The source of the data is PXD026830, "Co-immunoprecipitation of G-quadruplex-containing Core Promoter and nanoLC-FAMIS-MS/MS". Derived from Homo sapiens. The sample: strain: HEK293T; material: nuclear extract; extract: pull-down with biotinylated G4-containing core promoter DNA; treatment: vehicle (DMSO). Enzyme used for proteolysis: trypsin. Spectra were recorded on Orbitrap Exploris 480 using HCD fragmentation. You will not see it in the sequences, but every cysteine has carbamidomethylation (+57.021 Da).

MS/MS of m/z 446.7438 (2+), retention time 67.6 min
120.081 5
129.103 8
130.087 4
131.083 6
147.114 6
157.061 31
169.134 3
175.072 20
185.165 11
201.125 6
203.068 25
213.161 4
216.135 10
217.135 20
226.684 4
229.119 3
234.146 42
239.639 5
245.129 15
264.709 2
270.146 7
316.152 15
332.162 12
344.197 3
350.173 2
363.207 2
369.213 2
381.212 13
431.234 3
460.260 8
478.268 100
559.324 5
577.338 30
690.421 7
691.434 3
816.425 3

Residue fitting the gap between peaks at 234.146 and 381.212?
With a residue mass of 147.068, phenylalanine (F) matches the gap of 147.066.

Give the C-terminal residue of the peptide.
Lysine, written K.

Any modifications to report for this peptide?
None.

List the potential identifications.
- SDIVPFSK	confident

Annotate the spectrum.
imm. F 120.081; y1-H2O 129.103; y1-NH3 130.087; y1 147.114; a2 175.072; internal IV-CO 185.165; internal DI-CO 201.125; b2 203.068; internal IV 213.161; y2-H2O 216.135; internal PF-CO 217.135; internal DI 229.119; y2 234.146; y4++ 239.639; internal PF 245.129; b3 316.152; internal PFS 332.162; internal VPF 344.197; y3-H2O 363.207; y3 381.212; internal VPFS 431.234; y4-H2O 460.260; y4 478.268; y5-H2O 559.324; y5 577.338; y6 690.421

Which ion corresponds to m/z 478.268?
The signal at m/z 478.268 is annotated y4: the last 4 residues (PFSK), charge 1+.

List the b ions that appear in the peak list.
b2 and b3.

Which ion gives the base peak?
The ion at m/z 478.268 is y4, corresponding to the last 4 residues (PFSK), charge 1+.